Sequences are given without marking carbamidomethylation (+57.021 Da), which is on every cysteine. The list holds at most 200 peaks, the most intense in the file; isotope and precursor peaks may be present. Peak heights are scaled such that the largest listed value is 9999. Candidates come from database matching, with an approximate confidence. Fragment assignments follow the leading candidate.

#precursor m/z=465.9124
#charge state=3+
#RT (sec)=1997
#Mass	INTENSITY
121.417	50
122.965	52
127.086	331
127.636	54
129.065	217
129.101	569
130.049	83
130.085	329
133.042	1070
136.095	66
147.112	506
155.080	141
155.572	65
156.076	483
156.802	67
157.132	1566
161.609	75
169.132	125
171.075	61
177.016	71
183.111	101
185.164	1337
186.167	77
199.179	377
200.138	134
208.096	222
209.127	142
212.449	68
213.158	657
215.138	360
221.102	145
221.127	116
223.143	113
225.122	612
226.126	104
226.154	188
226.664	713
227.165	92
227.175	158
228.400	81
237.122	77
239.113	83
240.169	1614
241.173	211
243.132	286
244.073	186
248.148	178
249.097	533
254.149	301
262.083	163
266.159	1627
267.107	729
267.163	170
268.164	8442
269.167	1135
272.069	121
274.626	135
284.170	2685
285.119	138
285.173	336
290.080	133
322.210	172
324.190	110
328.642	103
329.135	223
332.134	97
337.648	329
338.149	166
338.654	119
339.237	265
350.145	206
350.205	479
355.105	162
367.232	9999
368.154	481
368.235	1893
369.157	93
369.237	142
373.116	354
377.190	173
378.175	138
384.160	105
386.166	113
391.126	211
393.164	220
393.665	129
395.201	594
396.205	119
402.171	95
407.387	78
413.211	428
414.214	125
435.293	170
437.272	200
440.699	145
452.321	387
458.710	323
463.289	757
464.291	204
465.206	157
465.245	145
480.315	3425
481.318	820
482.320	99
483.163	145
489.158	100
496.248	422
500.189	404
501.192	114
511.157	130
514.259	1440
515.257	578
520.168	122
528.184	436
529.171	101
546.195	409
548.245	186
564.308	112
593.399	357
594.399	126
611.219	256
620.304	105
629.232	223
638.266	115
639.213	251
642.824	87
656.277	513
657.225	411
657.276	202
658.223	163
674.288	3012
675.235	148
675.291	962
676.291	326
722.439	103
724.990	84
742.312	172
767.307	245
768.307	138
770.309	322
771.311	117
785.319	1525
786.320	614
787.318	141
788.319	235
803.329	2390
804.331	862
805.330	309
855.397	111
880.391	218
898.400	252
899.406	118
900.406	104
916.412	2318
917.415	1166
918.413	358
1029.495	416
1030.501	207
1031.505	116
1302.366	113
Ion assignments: y1-H2O at 129.101; y1-NH3 at 130.085; imm(C(cam)) at 133.042; y1 at 147.112; internal-VI-CO at 185.164; internal-VI-CO M+1 at 186.167; internal-IL-CO at 199.179; internal-VI at 213.158; internal-LE-CO at 215.138; internal-LE-H2O at 225.122; internal-LE-H2O M+1 at 226.126; internal-IL at 227.175; internal-EH-CO at 239.113; a2 at 240.169; a2 M+1 at 241.173; internal-LE at 243.132; internal-CT-H2O at 244.073; internal-EH-H2O at 249.097; internal-CT at 262.083; y2-H2O at 266.159; internal-EH at 267.107; y2-H2O M+1 at 267.163; b2 at 268.164; b2 M+1 at 269.167; internal-EC-H2O at 272.069; y2 at 284.170; y2 M+1 at 285.173; internal-EC at 290.080; y5-H2O++ at 328.642; y5-NH3++ at 329.135; y5++ at 337.648; y5++ M+1 at 338.149; a3 at 339.237; internal-TEH-H2O at 350.145; b3-NH3 at 350.205; b3 at 367.232; internal-TEH at 368.154; b3 M+1 at 368.235; internal-TEH M+1 at 369.157; b3 M+2 at 369.237; internal-ECT-H2O at 373.116; internal-ECT at 391.126; y6-H2O++ at 393.164; y6-H2O++ M+1 at 393.665; y3-H2O at 395.201; y3-H2O M+1 at 396.205; y6++ at 402.171; y3 at 413.211; y3 M+1 at 414.214; a4 at 452.321; y7++ at 458.710; b4-NH3 at 463.289; b4-NH3 M+1 at 464.291; b4 at 480.315; b4 M+1 at 481.318; b4 M+2 at 482.320; y4-H2O at 496.248; y4 at 514.259; internal-ECTE at 520.168; internal-CTEH at 528.184; b5 at 593.399; b5 M+1 at 594.399; y10-NH3++ at 620.304; y5-H2O at 656.277; y5-H2O M+1 at 657.276; y5 at 674.288; y5 M+1 at 675.291; y5 M+2 at 676.291; b6 at 722.439; y6-H2O at 785.319; y6-H2O M+1 at 786.320; y6-H2O M+2 at 787.318; y6 at 803.329; y6 M+1 at 804.331; y6 M+2 at 805.330; y7-H2O at 898.400; y7-H2O M+1 at 899.406; y7-H2O M+2 at 900.406; y7 at 916.412; y7 M+1 at 917.415; y7 M+2 at 918.413; y8 at 1029.495; y8 M+1 at 1030.501; y8 M+2 at 1031.505
Best match: [Delta:H(2)C(2)]-IQVILECTEHK
Assignment confidence: 0.90
Mods: an acetaldehyde adduct on the N-terminus
Monoisotopic mass: 1394.7228 Da
Error: -5.3 ppm
Bond coverage: 9 of 10
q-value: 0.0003
Species: Flavobacterium johnsoniae
Residues the ladder does not order: I1-Q2

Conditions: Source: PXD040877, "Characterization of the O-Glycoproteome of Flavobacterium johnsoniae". Organism(s): Flavobacterium johnsoniae UW101. The sample: strain: UW101; material: soluble fraction; extract: SDS-PAGE gel bands, trypsin digest. enzyme=trypsin. Recorded on Orbitrap Fusion Lumos.